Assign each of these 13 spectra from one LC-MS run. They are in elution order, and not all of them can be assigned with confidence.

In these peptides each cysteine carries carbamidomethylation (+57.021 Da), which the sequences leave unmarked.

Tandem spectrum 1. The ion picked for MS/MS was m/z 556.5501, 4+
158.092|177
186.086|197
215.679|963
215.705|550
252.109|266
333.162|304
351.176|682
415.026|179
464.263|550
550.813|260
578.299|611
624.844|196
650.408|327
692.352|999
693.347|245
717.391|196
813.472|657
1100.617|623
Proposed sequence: HNVINNVNAFSSLYHIRPK
Confidence in the match: fairly confident, 90%
Competing matches: none
Calculated monoisotopic mass: 2222.1709 Da | Share of listed intensity explained: 71% | Observed mass: 2222.171 Da
Peaks accounted for: 650.408 y5, 813.472 y6, 1100.617 y9, 550.813 y9++, 252.109 b2, 351.176 b3, 464.263 b4, 578.299 b5, 692.352 b6, 333.162 b3-H2O, 158.092 internal NA-CO, 186.086 internal NA

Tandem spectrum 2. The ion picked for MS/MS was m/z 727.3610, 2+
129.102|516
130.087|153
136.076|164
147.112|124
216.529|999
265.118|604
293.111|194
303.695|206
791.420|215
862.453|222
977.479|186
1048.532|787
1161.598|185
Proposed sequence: EYLADASSVELTR
Confidence in the match: fairly confident, 90%
Competing matches: none
Calculated monoisotopic mass: 1452.7096 Da | Share of listed intensity explained: 39% | Observed mass: 1452.707 Da
Peaks accounted for: 791.420 y7, 862.453 y8, 977.479 y9, 1161.598 y11, 293.111 b2, 265.118 a2, 136.076 Imm-Y

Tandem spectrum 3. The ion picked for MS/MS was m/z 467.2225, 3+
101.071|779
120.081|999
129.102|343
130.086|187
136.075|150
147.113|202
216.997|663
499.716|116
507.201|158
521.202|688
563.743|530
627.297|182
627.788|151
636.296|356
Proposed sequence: QVM(ox)AEFFEPSAK
Confidence in the match: tentative, 60%
Competing matches: none
Observed mass: 1398.646 Da
Peaks accounted for: 147.113 y1, 636.296 y11++, 129.102 y1-H2O, 130.086 y1-NH3, 627.297 y11-H2O++, 627.788 y11-NH3++, 101.071 a1, 120.081 Imm-F

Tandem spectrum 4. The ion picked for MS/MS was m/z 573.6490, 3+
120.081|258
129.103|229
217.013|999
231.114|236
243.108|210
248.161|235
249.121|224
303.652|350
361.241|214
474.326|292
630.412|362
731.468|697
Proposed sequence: EFNQQLEVTGVILTK
Confidence in the match: fairly confident, 90%
Competing matches: none
Calculated monoisotopic mass: 1717.9251 Da | Share of listed intensity explained: 63% | Observed mass: 1717.925 Da
Peaks accounted for: 248.161 y2, 361.241 y3, 474.326 y4, 630.412 y6, 731.468 y7, 129.103 y1-H2O, 249.121 a2, 243.108 internal NQ, 120.081 Imm-F

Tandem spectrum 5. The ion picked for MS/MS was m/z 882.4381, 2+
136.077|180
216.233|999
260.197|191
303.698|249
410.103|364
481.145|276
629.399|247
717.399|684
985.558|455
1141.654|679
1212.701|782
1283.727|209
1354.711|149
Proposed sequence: M(ox)M(ox)DAAAGVEQVAANIIK
Confidence in the match: fairly confident, 90%
Competing matches: none
Calculated monoisotopic mass: 1762.8594 Da | Share of listed intensity explained: 59% | Observed mass: 1762.862 Da
Peaks accounted for: 260.197 y2, 629.399 y6, 985.558 y9, 1141.654 y11, 1212.701 y12, 1283.727 y13, 410.103 b3, 481.145 b4

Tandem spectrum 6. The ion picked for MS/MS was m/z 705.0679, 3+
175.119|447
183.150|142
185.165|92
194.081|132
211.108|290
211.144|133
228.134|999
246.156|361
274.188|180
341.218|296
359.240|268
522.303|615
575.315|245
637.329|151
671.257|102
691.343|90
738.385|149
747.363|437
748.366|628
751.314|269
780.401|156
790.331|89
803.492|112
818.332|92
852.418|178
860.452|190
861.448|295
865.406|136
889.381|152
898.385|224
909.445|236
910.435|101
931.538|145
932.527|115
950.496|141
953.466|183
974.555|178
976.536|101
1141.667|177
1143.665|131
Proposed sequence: LKFEGLIEPIILGDATEVR
Confidence in the match: fairly confident, 90%
Competing matches: none
Calculated monoisotopic mass: 2112.1831 Da | Share of listed intensity explained: 16% | Observed mass: 2112.182 Da
Peaks accounted for: 175.119 y1, 274.188 y2, 747.363 y7, 860.452 y8, 575.315 b5

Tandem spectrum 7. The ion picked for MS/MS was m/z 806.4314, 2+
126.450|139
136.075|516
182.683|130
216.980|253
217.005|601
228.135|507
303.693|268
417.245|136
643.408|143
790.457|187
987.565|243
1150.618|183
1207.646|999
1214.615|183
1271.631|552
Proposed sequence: GGILGYNFM(ox)LLLER
Confidence in the match: fairly confident, 90%
Competing matches: none
Calculated monoisotopic mass: 1610.8490 Da | Share of listed intensity explained: 72% | Observed mass: 1610.848 Da
Peaks accounted for: 417.245 y3, 643.408 y5, 790.457 y6, 1214.615 y9, 1271.631 y10, 228.135 b3, 987.565 y8-CH4SO, 1150.618 y9-CH4SO, 1207.646 y10-CH4SO, 136.075 Imm-Y

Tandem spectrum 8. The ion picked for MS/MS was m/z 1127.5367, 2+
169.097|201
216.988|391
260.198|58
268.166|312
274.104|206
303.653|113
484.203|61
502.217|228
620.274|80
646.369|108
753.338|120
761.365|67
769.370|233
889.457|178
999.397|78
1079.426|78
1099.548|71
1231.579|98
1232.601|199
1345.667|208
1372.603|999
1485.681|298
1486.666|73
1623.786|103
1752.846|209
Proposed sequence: TGDLDPAVIPYLMDNTEDFK
Confidence in the match: fairly confident, 90%
Competing matches: none
Calculated monoisotopic mass: 2253.0511 Da | Share of listed intensity explained: 63% | Observed mass: 2253.059 Da
Peaks accounted for: 753.338 y6, 999.397 y8, 1372.603 y11, 1485.681 y12, 1752.846 y15, 274.104 b3, 502.217 b5, 769.370 b8, 484.203 b5-H2O, 169.097 internal PA, 268.166 internal PAV, 620.274 internal PYLMD

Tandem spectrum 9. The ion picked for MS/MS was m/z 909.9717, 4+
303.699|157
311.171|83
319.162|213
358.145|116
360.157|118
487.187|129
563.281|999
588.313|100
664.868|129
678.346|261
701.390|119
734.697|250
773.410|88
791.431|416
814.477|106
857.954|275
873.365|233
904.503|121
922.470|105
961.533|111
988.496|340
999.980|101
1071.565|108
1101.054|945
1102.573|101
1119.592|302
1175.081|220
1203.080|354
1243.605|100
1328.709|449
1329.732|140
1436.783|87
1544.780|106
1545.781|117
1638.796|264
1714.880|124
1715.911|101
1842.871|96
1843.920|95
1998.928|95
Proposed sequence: IDKYSAILGSAIGFPEMEGLTDTRPLANLPFDGK
Confidence in the match: fairly confident, 90%
Competing matches: none
Calculated monoisotopic mass: 3635.8545 Da | Share of listed intensity explained: 66% | Observed mass: 3635.858 Da
Peaks accounted for: 319.162 y3, 563.281 y5, 1071.565 y10, 1328.709 y12, 664.868 y12++, 1544.780 y14, 1714.880 y16, 857.954 y16++, 1843.920 y17, 922.470 y17++, 1101.054 y20++, 1203.080 y22++, 678.346 b6, 791.431 b7, 904.503 b8, 961.533 b9, 1119.592 b11, 1436.783 b14, 773.410 b7-H2O, 1102.573 b11-NH3, 1545.781 y14 isotope

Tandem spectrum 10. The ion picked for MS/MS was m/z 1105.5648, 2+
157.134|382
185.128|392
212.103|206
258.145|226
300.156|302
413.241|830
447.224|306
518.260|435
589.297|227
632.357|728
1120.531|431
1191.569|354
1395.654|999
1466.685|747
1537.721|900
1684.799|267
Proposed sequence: AILDLFAAGFATEEETAAEIK
Confidence in the match: fairly confident, 90%
Competing matches: none
Calculated monoisotopic mass: 2209.1154 Da | Share of listed intensity explained: 82% | Observed mass: 2209.115 Da
Peaks accounted for: 632.357 y6, 1120.531 y10, 1191.569 y11, 1395.654 y13, 1466.685 y14, 1537.721 y15, 1684.799 y16, 185.128 b2, 413.241 b4, 157.134 a2, 447.224 internal DLFA

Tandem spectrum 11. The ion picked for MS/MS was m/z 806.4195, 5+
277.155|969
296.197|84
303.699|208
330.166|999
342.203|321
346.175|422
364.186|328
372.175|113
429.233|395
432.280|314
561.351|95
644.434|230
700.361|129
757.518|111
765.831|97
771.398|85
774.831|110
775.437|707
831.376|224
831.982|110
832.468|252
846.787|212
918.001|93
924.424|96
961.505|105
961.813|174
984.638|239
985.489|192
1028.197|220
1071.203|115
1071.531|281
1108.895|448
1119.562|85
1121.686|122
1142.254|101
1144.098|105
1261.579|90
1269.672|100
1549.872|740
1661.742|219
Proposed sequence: YLSIEVLEEAASWHISHDLGDIPSDEHNLLLVTALK
Confidence in the match: fairly confident, 90%
Competing matches: none
Calculated monoisotopic mass: 4027.0579 Da | Share of listed intensity explained: 64% | Observed mass: 4027.061 Da
Peaks accounted for: 432.280 y4, 644.434 y6, 757.518 y7, 984.638 y9, 1121.686 y10, 561.351 y10++, 1549.872 y14, 775.437 y14++, 831.982 y15++, 918.001 y17++, 1144.098 y21++, 277.155 b2, 364.186 b3, 346.175 b3-H2O, 330.166 internal SIE, 342.203 internal IEV, 372.175 internal LEE, 429.233 internal SIEV

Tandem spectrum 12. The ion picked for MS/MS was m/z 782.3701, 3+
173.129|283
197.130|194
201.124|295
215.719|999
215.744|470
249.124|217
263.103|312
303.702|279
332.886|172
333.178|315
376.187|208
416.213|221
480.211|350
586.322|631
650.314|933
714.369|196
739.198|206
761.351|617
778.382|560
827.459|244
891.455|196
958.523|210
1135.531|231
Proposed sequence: FDLLTGMVGEFDELQGIM(ox)GEK
Confidence in the match: fairly confident, 90%
Competing matches: none
Calculated monoisotopic mass: 2344.0967 Da | Share of listed intensity explained: 58% | Observed mass: 2344.088 Da
Peaks accounted for: 333.178 y3, 480.211 y4, 650.314 y6, 891.455 y8, 1135.531 y10, 263.103 b2, 376.187 b3, 778.382 b7, 416.213 y4-CH4SO, 586.322 y6-CH4SO, 761.351 y7-NH3, 827.459 y8-CH4SO

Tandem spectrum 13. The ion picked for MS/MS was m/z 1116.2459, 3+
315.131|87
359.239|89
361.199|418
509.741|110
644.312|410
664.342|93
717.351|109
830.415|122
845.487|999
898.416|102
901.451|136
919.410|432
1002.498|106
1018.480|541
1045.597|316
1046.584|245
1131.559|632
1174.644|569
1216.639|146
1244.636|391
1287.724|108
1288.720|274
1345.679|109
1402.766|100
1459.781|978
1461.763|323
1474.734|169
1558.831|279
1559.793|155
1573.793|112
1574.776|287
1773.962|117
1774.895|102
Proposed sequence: RAATTTDSDVIITEVGGTVGDIESLPFLEALR
Confidence in the match: confident, 99%
Competing matches: none
Calculated monoisotopic mass: 3345.7304 Da | Share of listed intensity explained: 68% | Observed mass: 3345.716 Da
Peaks accounted for: 359.239 y3, 845.487 y7, 1045.597 y9, 1174.644 y10, 1287.724 y11, 1402.766 y12, 1459.781 y13, 1558.831 y14, 1773.962 y17, 717.351 b7, 919.410 b9, 1018.480 b10, 509.741 b10++, 1131.559 b11, 1244.636 b12, 1345.679 b13, 1474.734 b14, 1573.793 b15, 664.342 b13-H2O++

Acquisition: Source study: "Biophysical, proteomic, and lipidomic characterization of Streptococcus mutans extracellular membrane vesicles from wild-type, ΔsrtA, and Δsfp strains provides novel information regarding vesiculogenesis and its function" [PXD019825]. organism=Streptococcus mutans serotype C. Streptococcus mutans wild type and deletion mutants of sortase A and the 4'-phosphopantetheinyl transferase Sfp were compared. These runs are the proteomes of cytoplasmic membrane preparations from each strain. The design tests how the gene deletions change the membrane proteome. Sample conditions: material: cytoplasmic membrane; medium: Terleckyj defined medium; genotype: sfp deletion. Proteins were proteolysed with trypsin. Measurements were performed with Q Exactive HF as the instrument.